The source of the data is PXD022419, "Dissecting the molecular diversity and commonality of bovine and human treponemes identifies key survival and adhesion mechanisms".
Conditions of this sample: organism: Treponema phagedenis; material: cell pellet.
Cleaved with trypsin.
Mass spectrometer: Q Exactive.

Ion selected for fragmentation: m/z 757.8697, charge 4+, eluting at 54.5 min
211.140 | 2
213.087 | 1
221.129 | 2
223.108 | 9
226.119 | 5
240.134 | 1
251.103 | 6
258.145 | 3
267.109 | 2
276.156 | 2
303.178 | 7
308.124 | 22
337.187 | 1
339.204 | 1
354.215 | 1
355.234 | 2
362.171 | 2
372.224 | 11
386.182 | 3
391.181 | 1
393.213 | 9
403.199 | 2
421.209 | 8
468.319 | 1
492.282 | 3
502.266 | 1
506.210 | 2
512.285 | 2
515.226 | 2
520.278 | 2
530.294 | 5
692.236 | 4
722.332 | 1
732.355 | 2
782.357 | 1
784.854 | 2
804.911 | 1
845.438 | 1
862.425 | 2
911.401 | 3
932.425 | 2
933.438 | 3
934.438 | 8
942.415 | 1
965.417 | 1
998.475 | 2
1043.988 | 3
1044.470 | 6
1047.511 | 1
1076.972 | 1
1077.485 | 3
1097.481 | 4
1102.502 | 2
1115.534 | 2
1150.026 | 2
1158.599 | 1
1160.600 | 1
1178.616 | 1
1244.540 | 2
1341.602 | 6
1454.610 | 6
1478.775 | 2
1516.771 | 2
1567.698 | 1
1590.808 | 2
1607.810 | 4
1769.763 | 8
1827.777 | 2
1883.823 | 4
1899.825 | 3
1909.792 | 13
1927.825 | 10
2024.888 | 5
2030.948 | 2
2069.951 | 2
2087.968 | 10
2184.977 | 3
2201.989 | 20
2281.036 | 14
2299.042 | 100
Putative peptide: SYGLVPLPN[Deamidated]GC[Carbamidomethyl]FDESGRPVHISDGTPQK 90%
Monoisotopic mass: 3027.4396 Da
Precursor error: +3.3 ppm
Precursor neutral mass: 3027.450 Da
Fragment annotation: 213.087 int. PN[Deamidated], 223.108 a2+, 226.119 int. PQ, 251.103 b2+, 258.145 y2-NH3+, 308.124 b3+, 354.215 y3-H2O+, 372.224 y3+, 393.213 a4+, 403.199 b4-H2O+, 421.209 b4+, 492.282 a5+, 502.266 b5-H2O+, 512.285 y5-H2O+, 520.278 b5+, 530.294 y5+, 692.236 int. PN[Deamidated]GC[Carbamidomethyl]FD, 732.355 y7+, 845.438 y8+, 1043.988 y19++, 1150.026 y21++, 1160.600 y11-H2O+, 1178.616 y11+, 1478.775 y14+, 1607.810 y15+, 2069.951 y19-NH3+, 2184.977 y20-NH3+, 2201.989 y20+, 2281.036 y21-H2O+, 2299.042 y21+